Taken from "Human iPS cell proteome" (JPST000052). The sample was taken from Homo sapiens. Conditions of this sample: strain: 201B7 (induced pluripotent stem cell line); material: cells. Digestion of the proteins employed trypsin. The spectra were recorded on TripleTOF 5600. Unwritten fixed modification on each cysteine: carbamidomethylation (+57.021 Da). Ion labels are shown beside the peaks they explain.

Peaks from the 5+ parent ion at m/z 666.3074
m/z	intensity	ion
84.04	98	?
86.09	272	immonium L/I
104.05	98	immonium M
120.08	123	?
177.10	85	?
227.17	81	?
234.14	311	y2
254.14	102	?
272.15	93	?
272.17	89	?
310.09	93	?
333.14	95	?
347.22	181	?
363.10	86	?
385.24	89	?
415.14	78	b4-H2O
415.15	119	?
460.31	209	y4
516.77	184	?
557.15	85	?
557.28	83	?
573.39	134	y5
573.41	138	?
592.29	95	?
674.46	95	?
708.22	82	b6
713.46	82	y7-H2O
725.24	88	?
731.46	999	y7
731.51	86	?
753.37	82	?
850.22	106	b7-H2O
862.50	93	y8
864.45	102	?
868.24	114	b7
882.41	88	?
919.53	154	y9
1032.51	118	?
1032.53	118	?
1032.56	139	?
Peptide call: ESESCDCLQGFQLTHSLGGGTGSGMGTLLISK, 0.60
Observed mass: 3326.501 Da